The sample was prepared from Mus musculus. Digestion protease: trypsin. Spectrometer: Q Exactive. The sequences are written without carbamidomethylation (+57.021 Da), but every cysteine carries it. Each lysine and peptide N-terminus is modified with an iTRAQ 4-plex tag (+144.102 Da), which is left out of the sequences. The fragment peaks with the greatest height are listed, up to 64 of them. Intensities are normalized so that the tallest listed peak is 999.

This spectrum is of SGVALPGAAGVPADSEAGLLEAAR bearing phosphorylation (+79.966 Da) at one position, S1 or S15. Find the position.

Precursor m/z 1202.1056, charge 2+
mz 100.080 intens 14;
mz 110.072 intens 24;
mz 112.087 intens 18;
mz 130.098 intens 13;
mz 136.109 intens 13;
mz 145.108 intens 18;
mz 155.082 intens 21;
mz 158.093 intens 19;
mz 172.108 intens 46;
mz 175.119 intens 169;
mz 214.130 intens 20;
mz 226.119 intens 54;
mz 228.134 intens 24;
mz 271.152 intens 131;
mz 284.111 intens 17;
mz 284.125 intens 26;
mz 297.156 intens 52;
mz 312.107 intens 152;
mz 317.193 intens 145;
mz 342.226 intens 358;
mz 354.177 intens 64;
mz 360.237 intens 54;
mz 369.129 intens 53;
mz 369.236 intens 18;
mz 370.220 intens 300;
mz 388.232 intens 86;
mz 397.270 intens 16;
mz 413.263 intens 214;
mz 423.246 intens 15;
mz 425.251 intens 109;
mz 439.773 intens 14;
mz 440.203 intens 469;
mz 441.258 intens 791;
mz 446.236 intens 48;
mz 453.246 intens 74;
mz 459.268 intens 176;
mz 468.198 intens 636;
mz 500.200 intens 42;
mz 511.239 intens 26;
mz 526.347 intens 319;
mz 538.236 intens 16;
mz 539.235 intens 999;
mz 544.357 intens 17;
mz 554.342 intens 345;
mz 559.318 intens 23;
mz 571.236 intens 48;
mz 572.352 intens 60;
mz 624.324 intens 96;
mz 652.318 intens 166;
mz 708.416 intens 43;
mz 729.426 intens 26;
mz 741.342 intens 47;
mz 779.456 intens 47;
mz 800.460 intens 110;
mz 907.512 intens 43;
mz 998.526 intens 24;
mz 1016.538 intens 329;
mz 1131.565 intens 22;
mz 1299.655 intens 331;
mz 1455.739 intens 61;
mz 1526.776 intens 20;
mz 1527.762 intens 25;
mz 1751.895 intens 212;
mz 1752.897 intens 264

The site is S1, and the peptide is written S[+79.9663]GVALPGAAGVPADSEAGLLEAAR. There is a fit between b3 at 468.198, b4 at 539.235 and y13 at 1299.655 and S1, and none between b3 at 468.198, b4 at 539.235 and y13 at 1299.655 and S15.

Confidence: 0.99
Explained peaks: 112.087 (imm R-NH3) | 145.108 (whole tag) | 155.082 (PG internal) | 158.093 (y1-NH3) | 175.119 (y1) | 226.119 (PGA internal) | 228.134 (GVA internal) | 271.152 (b2-H3PO4) | 284.111 (a1) | 284.125 (PAD internal) | 297.156 (PGAA internal) | 312.107 (b1) | 317.193 (y3) | 354.177 (PGAAG internal) | 369.129 (b2) | 370.220 (b3-H3PO4) | 440.203 (a3) | 441.258 (b4-H3PO4) | 446.236 (y4) | 453.246 (PGAAGV internal) | 468.198 (b3) | 500.200 (PADSE internal) | 511.239 (a4) | 539.235 (b4) | 554.342 (b5-H3PO4) | 559.318 (y5) | 571.236 (PADSEA internal) | 624.324 (a5) | 652.318 (b5) | 708.416 (b7-H3PO4) | 729.426 (y7) | 779.456 (b8-H3PO4) | 800.460 (y8) | 907.512 (b10-H3PO4) | 998.526 (y10-H2O) | 1016.538 (y10) | 1131.565 (y11) | 1299.655 (y13) | 1455.739 (y15) | 1526.776 (y16) | 1751.895 (y19) | 1752.897 (y19 M+1)